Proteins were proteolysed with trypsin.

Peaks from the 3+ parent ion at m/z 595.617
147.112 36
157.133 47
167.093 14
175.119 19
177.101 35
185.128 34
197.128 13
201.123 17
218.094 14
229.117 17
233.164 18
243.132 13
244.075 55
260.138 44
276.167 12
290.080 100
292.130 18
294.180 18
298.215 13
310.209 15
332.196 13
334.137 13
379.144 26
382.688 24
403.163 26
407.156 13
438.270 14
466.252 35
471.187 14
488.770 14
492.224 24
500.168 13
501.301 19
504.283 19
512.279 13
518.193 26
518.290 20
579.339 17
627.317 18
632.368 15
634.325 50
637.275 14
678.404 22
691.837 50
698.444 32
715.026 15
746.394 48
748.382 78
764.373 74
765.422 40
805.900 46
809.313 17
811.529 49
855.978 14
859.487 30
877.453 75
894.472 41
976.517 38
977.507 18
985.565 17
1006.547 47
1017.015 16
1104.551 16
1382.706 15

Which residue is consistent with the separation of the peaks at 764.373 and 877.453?
The step is 113.080; leucine or isoleucine (L/I) has residue mass 113.084 and matches it.

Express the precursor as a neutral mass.
Result 1783.829 Da; calc: (m/z − 1.00728) × 3.

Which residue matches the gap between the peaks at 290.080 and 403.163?
Observed 113.083, residue mass 113.084, matched to leucine or isoleucine (L/I).

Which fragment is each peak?
147.11 -> y1, 201.12 -> DI-CO internal, 229.12 -> DI internal, 290.08 -> b2, 292.13 -> YQ internal, 294.18 -> y2, 334.14 -> DAF internal, 382.69 -> y6 2+, 403.16 -> b3, 407.16 -> DYQ internal, 488.77 -> y8 2+, 504.28 -> YQVL internal, 512.28 -> y4, 518.19 -> b4, 627.32 -> y5, 634.33 -> y10 2+, 637.28 -> b10 2+, 691.84 -> y11 2+, 748.38 -> y12 2+, 764.37 -> y6, 805.90 -> y13 2+, 809.31 -> b6, 877.45 -> y7, 976.52 -> y8

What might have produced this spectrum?
[Carbamyl]-MDIDYQVLHDAFFK
Reliability: 85%